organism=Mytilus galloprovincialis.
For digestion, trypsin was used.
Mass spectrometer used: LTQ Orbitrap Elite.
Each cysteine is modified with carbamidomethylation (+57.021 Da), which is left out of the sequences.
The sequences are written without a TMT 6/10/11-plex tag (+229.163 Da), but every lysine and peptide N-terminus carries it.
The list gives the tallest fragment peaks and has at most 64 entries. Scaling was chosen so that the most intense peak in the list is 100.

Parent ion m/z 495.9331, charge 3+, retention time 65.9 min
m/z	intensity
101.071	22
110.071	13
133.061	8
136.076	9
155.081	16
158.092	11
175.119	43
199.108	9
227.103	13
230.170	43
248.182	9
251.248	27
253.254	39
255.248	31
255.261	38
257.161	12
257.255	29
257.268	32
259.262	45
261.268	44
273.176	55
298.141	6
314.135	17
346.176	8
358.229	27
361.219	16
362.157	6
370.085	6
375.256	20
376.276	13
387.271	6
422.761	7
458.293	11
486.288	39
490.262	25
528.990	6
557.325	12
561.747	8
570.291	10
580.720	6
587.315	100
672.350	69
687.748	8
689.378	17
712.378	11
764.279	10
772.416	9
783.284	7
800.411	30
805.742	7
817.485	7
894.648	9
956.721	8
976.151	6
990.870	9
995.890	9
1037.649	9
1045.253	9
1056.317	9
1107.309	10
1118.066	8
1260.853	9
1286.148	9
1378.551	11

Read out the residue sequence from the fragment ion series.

The precursor at m/z 495.9331, charge 3+, has a neutral mass of 1484.777 Da.

y ladder, starting at 19.018 for water plus a proton, read from the C-terminus:
y1 175.119: +156.101 = R
y3 361.219: +186.100 = possibly S + V
y4 490.262: +129.043 = E
y5 587.315: +97.053 = P
Step from the final y ion to the whole peptide (MH+): 898.47 = residues not identified by this step

b series, reading in from the N-terminus, initial value a proton (1.007):
b1 358.229: +357.222 = Q with the terminal +229.16
b2 486.288: +128.059 = Q
b3 557.325: +71.037 = A
b4 672.350: +115.025 = D
b5 800.411: +128.061 = Q

Given the precursor mass, the b ion at 800.411 and the y ion at 587.315 break bonds that are 99.07 apart: V

So far the sequence reads QQADQVPE(186.100 Da)R, with masses in place of the unread parts.

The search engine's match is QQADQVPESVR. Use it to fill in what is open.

186.100: SV, 186.100 by calculation
Whole peptide: calculated 1484.779 Da, measured 1484.777.

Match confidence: 99%
Peak assignments: 101.071: immonium Q, 158.092: y1-NH3, 175.119: y1, 230.170: whole tag, 257.161: y2-NH3, 314.135: PES internal, 358.229: b1, 361.219: y3, 458.293: a2, 486.288: b2, 490.262: y4, 557.325: b3, 570.291: y5-NH3, 587.315: y5, 672.350: b4, 772.416: a5, 800.411: b5